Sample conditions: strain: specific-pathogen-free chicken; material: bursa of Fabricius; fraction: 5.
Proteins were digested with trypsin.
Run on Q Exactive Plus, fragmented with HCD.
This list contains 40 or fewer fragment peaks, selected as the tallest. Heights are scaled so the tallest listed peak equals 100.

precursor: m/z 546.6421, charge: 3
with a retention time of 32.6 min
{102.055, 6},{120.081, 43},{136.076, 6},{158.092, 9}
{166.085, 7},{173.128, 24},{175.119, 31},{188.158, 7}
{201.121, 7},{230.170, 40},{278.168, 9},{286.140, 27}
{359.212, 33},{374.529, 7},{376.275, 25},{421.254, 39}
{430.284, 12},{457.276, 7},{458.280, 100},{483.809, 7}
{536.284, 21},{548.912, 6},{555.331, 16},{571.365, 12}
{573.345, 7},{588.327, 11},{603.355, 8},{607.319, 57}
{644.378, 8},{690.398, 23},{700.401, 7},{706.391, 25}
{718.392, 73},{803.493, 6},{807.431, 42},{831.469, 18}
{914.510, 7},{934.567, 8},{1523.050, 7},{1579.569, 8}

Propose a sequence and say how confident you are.
[+229.1629]-EVPYLTVADFVR
Probability correct: 0.99

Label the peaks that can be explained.
b2	458.28
b4	718.39
y5	607.32
Imm-F	120.08
y7	807.43
cleaved tag	230.17
y3	421.25
b1	359.21
y1	175.12
int. VAD	286.14
y6	706.39
int. TV-28	173.13
a4	690.40
y4	536.28
b5	831.47
b3	555.33
a2	430.28
y1-17	158.09
b6-18	914.51
int. TV	201.12
Imm-Y	136.08
Imm-E	102.06

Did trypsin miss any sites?
Zero missed sites.

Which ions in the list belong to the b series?
b1, b2, b3, b4 and b5.

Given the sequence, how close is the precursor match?
By calculation the m/z is 546.6415, which means an error of +1.1 ppm.

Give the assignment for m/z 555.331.
The peak at m/z 555.331 is b3: the first 3 residues (EVP), charge 1+.